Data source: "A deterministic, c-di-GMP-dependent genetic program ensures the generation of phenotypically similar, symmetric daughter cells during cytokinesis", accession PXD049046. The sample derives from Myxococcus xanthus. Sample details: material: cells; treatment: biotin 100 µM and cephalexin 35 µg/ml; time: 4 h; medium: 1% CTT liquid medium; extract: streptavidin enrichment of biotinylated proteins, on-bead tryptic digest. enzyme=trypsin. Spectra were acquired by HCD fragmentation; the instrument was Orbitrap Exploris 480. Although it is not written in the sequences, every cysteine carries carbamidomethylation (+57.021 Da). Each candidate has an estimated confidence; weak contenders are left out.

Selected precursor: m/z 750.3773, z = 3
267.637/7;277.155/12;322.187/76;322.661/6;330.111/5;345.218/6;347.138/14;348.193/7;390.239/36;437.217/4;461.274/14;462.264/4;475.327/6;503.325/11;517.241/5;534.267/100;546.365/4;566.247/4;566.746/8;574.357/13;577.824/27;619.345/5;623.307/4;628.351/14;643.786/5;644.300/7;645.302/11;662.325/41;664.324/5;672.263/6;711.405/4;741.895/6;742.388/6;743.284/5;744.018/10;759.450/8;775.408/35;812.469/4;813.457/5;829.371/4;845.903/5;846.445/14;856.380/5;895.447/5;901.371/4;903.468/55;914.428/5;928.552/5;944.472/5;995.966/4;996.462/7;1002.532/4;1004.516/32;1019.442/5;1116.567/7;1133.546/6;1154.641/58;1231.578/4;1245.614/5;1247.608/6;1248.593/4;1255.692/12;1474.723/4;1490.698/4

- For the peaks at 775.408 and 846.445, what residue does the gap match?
  The step is 71.037; alanine (A) has residue mass 71.037 and matches it.

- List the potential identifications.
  {"LIYLAGQGGENETGALQPDFR": "99%"}

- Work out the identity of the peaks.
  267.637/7 [y4++];277.155/12 [internal IY];322.187/76 [y2];322.661/6 [y5-H2O++];330.111/5 [?];345.218/6 [?];347.138/14 [?];348.193/7 [internal YLA];390.239/36 [b3];437.217/4 [y3];461.274/14 [internal IYLA];462.264/4 [?];475.327/6 [a4];503.325/11 [b4];517.241/5 [y4-NH3];534.267/100 [y4];546.365/4 [a5];566.247/4 [?];566.746/8 [?];574.357/13 [b5];577.824/27 [?];619.345/5 [?];623.307/4 [?];628.351/14 [?];643.786/5 [?];644.300/7 [?];645.302/11 [y5-NH3];662.325/41 [y5];664.324/5 [?];672.263/6 [?];711.405/4 [?];741.895/6 [?];742.388/6 [?];743.284/5 [?];744.018/10 [?];759.450/8 [b7];775.408/35 [y6];812.469/4 [?];813.457/5 [?];829.371/4 [y16-H2O++];845.903/5 [?];846.445/14 [y7];856.380/5 [?];895.447/5 [?];901.371/4 [?];903.468/55 [y8];914.428/5 [?];928.552/5 [?];944.472/5 [?];995.966/4 [?];996.462/7 [?];1002.532/4 [b10];1004.516/32 [y9];1019.442/5 [?];1116.567/7 [b11];1133.546/6 [y10];1154.641/58 [?];1231.578/4 [?];1245.614/5 [b12];1247.608/6 [y11];1248.593/4 [?];1255.692/12 [?];1474.723/4 [b15];1490.698/4 [y14]
Looks chimeric with: NMTPEQQALEVLK [z=2] - b3 347.138, y8 928.552, y10 1154.641, y11 1255.692